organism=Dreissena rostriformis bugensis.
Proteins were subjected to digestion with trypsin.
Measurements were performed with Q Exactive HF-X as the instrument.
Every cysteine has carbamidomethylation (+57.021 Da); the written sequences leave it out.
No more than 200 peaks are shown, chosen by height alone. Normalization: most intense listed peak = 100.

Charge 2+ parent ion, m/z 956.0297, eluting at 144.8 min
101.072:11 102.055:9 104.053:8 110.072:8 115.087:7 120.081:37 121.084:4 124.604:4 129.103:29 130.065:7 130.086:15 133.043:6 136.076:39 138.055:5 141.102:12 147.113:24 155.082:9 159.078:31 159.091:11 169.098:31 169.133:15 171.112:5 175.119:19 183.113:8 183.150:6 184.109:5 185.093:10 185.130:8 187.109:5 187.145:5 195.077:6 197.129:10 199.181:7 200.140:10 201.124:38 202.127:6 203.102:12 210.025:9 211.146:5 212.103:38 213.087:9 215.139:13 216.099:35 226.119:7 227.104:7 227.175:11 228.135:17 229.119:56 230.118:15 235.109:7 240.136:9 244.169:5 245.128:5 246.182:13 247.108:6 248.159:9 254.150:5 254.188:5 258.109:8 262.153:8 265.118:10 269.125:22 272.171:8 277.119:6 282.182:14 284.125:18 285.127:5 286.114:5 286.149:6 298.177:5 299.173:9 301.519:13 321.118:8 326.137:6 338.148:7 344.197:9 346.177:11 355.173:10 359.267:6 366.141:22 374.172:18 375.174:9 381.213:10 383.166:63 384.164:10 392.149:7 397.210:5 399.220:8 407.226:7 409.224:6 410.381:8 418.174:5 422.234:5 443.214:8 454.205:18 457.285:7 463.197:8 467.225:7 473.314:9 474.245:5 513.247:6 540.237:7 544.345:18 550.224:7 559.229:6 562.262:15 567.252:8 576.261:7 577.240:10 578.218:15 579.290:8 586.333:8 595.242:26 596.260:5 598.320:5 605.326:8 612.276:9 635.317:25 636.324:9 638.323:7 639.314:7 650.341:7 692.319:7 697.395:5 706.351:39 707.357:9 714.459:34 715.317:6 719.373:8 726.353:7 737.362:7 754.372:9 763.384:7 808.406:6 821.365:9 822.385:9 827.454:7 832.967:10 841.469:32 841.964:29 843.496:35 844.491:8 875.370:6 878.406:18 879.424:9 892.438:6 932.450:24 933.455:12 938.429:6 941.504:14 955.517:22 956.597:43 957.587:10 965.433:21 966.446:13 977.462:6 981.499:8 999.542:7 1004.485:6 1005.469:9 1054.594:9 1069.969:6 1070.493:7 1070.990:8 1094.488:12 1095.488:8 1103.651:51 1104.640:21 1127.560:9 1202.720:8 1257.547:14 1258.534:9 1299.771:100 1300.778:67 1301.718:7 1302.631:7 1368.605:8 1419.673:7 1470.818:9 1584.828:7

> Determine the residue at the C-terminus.
Lysine, i.e. K.

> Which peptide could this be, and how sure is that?
SAAPNGNPVFIEGLANLVK [90%]

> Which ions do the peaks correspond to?
| m/z | ion |
|---|---|
| 102.055 | E immonium |
| 120.081 | F immonium |
| 121.084 | F immonium isotope |
| 129.103 | y_1-H2O |
| 130.086 | y_1-NH3 |
| 147.113 | y_1 |
| 159.078 | b_2 |
| 212.103 | b_3-H2O |
| 230.118 | b_3 |
| 240.136 | int(AAP) |
| 246.182 | y_2 |
| 269.125 | int(PNG) |
| 286.114 | int(NGN) |
| 299.173 | int(LAN) |
| 344.197 | int(PVF) |
| 359.267 | y_3 |
| 383.166 | int(PNGN) |
| 457.285 | int(PVFI) |
| 473.314 | y_4 |
| 544.345 | y_5 |
| 579.290 | int(PNGNPV) |
| 595.242 | b_7-NH3 |
| 612.276 | b_7 |
| 714.459 | y_7 |
| 808.406 | b_9 |
| 841.469 | y_16 2+ |
| 841.964 | y_16 2+ isotope |
| 843.496 | y_8 |
| 938.429 | b_10-NH3 |
| 1103.651 | y_10 |
| 1202.720 | y_11 |
| 1299.771 | y_12 |
| 1300.778 | y_12 isotope |
| 1470.818 | y_14 |

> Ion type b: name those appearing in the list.
b2, b3, b7 and b9.

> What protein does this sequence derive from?
Ferrochelatase (DPMN_119944, A0A9D4GML0, Dreissena polymorpha), residues 345 to 363.

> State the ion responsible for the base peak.
m/z 1299.771 is labelled y_12, which refers to the last 12 residues (PVFIEGLANLVK), charge 1+.